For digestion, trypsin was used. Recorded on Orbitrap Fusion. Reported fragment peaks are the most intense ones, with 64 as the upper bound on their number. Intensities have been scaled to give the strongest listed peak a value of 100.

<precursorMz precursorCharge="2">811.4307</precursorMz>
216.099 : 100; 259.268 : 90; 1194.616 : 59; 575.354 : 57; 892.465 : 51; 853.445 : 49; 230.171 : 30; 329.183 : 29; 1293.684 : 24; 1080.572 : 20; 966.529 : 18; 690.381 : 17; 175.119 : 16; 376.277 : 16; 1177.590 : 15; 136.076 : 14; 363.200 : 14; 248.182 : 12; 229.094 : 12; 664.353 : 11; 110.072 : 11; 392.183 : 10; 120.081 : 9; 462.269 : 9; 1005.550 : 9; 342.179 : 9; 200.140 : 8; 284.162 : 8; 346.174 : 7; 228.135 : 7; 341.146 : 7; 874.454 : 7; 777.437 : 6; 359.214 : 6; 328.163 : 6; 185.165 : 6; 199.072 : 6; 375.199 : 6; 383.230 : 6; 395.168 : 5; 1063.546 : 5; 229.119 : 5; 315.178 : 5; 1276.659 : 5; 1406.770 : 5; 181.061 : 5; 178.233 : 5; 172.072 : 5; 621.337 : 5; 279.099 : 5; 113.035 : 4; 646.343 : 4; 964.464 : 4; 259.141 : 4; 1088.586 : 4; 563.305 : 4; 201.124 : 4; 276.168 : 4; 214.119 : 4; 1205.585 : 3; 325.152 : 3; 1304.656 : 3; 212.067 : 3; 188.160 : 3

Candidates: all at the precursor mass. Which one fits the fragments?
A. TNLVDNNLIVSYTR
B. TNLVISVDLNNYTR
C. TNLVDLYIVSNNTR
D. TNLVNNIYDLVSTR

D (TNLVNNIYDLVSTR). Matched ions (b and y): 7 for A, 7 for B, 7 for C and 14 for D.

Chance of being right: 0.99
Labelled peaks: 136.076 imm. Y; 175.119 y1; 199.072 b2-NH3; 200.140 int(NL-CO); 201.124 int(DL-CO); 214.119 int(VN); 216.099 b2; 228.135 int(NL); 229.094 int(NN); 229.119 int(DL); 259.141 y2-NH3; 276.168 y2; 279.099 int(YD); 328.163 int(VNN); 329.183 b3; 342.179 int(NNI); 346.174 y3-NH3; 363.200 y3; 392.183 int(IYD); 462.269 y4; 575.354 y5; 690.381 y6; 853.445 y7; 966.529 y8; 1063.546 y9-NH3; 1080.572 y9; 1177.590 y10-NH3; 1194.616 y10; 1276.659 y11-NH3; 1293.684 y11; 1406.770 y12